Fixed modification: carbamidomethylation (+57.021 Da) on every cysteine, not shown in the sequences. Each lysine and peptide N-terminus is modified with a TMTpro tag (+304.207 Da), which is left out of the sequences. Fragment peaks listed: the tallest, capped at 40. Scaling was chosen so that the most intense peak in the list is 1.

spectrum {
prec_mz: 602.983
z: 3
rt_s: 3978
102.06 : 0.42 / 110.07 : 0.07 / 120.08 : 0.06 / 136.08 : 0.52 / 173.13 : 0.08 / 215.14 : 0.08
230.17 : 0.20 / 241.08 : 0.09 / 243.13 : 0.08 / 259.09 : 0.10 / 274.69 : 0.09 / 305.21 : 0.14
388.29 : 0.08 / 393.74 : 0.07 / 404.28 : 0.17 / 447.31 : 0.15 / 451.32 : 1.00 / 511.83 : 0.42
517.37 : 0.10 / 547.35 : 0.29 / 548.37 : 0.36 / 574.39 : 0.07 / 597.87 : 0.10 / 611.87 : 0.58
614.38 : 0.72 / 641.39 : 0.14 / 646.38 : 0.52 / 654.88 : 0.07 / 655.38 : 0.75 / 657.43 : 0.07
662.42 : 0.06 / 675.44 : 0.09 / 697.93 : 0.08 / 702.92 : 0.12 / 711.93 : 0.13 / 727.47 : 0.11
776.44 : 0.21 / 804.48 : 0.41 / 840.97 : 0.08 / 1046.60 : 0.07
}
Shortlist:
- INDVFEHVSDATR, probability 60%
- none of these, probability 40%
Observed mass: 1805.927 Da
Fragment assignments: 102.06 [imm(E)], 110.07 [imm(H)], 120.08 [imm(F)], 305.21 [cleaved tag]
Probable co-eluting peptide: VLGTEIEVNPK (3+), giving 451.32 [y1], 517.37 [b2], 548.37 [y2], 574.39 [b3], 662.42 [y3], 675.44 [b4], 804.48 [b5], 1046.60 [b7]

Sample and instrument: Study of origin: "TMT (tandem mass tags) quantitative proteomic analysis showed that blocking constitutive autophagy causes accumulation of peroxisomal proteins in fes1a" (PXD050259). Taxon: Arabidopsis thaliana. Recorded for this sample: material: seedlings; medium: MS solid medium. Proteolysis: trypsin. These are HCD spectra acquired on Q Exactive HF.